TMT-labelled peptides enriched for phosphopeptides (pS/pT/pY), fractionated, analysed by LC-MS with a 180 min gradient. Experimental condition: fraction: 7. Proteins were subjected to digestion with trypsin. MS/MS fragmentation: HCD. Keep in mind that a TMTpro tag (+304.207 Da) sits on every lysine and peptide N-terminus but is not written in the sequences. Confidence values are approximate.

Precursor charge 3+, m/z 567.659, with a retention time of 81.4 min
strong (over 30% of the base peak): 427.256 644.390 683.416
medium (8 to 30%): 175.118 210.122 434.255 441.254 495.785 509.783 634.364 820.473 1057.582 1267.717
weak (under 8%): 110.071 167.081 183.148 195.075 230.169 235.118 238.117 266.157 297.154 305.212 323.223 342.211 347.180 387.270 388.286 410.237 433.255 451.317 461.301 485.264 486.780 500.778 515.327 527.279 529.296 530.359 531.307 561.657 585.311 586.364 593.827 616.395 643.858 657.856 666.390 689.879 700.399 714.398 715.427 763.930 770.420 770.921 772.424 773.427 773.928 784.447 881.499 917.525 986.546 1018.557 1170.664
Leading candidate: EPLAS[-18.0106]PHPAQLVR
Confidence: highly likely, 90%
PTMs: dehydration on S5
Formula: C71[13C]7H126N20[15N]2O20
Calculated mass: 1699.9694 Da
Explained intensity: 71%
Cleavages seen: 12 of 12
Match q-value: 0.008
Measured neutral mass: 1699.955 Da
Order not shown by the fragments: none
Peak identities: 110.071: imm H; 167.081: internal S[-18.0106]P; 175.118: y1; 235.118: internal PH; 238.117: internal AS[-18.0106]P; 297.154: internal PAQ; 305.212: intact tag; 342.211: y6^2; 387.270: y3; 410.237: internal PAQL; 434.255: b1; 485.264: y9-NH3^2; 500.778: b7-H2O^2; 509.783: b7^2; 515.327: y4; 529.296: y10^2; 531.307: b2; 561.657: precursor-H2O^3; 585.311: internal PLAS[-18.0106]PH; 586.364: y5; 593.827: b9^2; 616.395: a3; 634.364: y12^2; 644.390: b3; 657.856: b10^2; 666.390: y6-NH3; 683.416: y6; 714.398: b11^2; 715.427: b4; 763.930: b12^2; 784.447: b5; 820.473: y7; 881.499: b6; 917.525: y8; 986.546: y9; 1018.557: b7; 1057.582: y10; 1170.664: y11; 1267.717: y12